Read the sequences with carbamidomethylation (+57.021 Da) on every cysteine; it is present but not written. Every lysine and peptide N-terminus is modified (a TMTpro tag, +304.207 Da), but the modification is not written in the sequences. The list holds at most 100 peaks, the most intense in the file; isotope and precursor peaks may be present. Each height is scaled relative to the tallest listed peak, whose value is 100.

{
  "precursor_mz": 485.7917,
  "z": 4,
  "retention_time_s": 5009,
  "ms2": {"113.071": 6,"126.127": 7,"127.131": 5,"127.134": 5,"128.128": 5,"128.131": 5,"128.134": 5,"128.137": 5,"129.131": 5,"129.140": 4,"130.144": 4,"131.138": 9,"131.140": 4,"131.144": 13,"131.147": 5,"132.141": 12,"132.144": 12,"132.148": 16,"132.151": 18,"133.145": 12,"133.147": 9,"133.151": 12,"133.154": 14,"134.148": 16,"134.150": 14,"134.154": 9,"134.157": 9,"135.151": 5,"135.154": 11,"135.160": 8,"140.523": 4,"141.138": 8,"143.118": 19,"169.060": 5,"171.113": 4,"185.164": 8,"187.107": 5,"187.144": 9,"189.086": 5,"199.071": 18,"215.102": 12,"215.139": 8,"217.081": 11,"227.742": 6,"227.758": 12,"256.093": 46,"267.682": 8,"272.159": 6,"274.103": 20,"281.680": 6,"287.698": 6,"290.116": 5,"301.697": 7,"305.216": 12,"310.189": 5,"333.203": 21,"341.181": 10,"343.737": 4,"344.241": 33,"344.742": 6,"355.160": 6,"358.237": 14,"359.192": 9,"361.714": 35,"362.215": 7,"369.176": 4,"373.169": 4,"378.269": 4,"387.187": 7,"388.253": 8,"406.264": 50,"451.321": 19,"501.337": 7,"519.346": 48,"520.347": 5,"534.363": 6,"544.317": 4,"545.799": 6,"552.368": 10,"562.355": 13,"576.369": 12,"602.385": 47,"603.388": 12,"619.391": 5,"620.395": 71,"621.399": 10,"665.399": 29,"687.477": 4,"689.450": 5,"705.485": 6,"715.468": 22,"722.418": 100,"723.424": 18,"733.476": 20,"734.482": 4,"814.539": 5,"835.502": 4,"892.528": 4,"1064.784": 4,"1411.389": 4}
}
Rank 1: TLTIVDTGIGMT[-18.0106]K
Reliability: possible
Runners-up: TLTLVDTGIGMT[-18.0106]K, possible
The sequence fits with Ile and with Leu.
Neutral mass: 1939.138 Da
Assignments, taking the likeliest candidate: reporter 126.127 | reporter 127.131 | reporter 127.134 | reporter 128.128 | reporter 128.131 | reporter 128.134 | reporter 128.137 | reporter 129.131 | reporter 129.140 | reporter 130.144 | reporter 131.138 | reporter 131.140 | reporter 131.144 | reporter 131.147 | reporter 132.141 | reporter 132.144 | reporter 132.148 | reporter 132.151 | reporter 133.145 | reporter 133.147 | reporter 133.151 | reporter 133.154 | reporter 134.148 | reporter 134.150 | reporter 134.154 | reporter 134.157 | reporter 135.151 | reporter 135.154 | reporter 135.160 | GI-CO internal 143.118 | GI internal 171.113 | VD-CO internal 187.107 | LT-CO internal 187.144 | DT-CO internal 189.086 | DT-H2O internal 199.071 | VD internal 215.102 | LT internal 215.139 | DT internal 217.081 | DTG-H2O internal 256.093 | y2 2+ 267.682 | TGI internal 272.159 | DTG internal 274.103 | whole tag 305.216 | y3 2+ 333.203 | y4 2+ 361.714 | y4 2+ M+1 362.215 | VDTG internal 373.169 | a1 378.269 | DTGI internal 387.187 | b1 406.264 | y1 451.321 | b2-H2O 501.337 | b2 519.346 | b2 M+1 520.347 | y2 534.363 | y8-H2O 2+ 545.799 | b3-H2O 602.385 | b3-H2O M+1 603.388 | b3 620.395 | b3 M+1 621.399 | y3 665.399 | a4 705.485 | b4-H2O 715.468 | y4 722.418 | y4 M+1 723.424 | b4 733.476 | b4 M+1 734.482 | b5-H2O 814.539 | y5 835.502 | y6 892.528

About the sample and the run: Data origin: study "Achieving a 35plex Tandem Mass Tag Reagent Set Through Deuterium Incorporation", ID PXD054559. The sample material stems from Homo sapiens. Sample details: material: cells. Peptides were generated by digestion with trypsin. Fragmentation was done with HCD.